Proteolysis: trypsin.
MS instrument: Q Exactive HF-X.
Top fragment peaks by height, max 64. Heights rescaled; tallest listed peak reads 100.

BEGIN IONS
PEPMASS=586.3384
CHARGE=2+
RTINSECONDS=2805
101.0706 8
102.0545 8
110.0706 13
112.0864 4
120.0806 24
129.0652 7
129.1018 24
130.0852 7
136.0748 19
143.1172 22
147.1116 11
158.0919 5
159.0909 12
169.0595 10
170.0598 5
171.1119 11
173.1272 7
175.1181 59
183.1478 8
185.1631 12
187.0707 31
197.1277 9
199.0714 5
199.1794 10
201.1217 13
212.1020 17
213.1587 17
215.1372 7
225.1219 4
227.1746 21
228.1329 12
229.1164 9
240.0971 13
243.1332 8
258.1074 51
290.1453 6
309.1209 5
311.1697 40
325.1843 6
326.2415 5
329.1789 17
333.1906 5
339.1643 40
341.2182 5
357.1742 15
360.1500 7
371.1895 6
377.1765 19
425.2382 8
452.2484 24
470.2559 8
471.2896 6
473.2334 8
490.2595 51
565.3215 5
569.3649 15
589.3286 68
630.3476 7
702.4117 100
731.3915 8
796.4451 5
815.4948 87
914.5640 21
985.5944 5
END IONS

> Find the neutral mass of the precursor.
(m/z − 1.00728) × 2 = 1170.662 Da.

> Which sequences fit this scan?
EGAVLLVLSDR
Probability: 99%

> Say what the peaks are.
101.0706 is internal GA-CO, 102.0545 is a(1), 112.0864 is imm R-NH3, 129.0652 is internal GA, 143.1172 is internal AV-CO, 158.0919 is y(1)-NH3, 169.0595 is b(2)-H2O, 171.1119 is internal AV, 173.1272 is internal LS-CO, 175.1181 is y(1), 185.1631 is internal VL-CO, 187.0707 is b(2), 199.1794 is internal LL-CO, 201.1217 is internal LS, 213.1587 is internal VL, 227.1746 is internal LL, 228.1329 is internal GAV, 240.0971 is b(3)-H2O, 258.1074 is b(3), 290.1453 is y(2), 326.2415 is internal VLL, 329.1789 is a(4), 339.1643 is b(4)-H2O, 341.2182 is internal GAVL, 357.1742 is b(4), 360.1500 is y(3)-NH3, 377.1765 is y(3), 452.2484 is b(5)-H2O, 470.2559 is b(5), 473.2334 is y(4)-NH3, 490.2595 is y(4), 589.3286 is y(5), 702.4117 is y(6), 815.4948 is y(7), 914.5640 is y(8), 985.5944 is y(9)

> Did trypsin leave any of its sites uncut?
The peptide contains none.

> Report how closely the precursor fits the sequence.
m/z calculated: 586.3377. Resulting error: +1.2 ppm.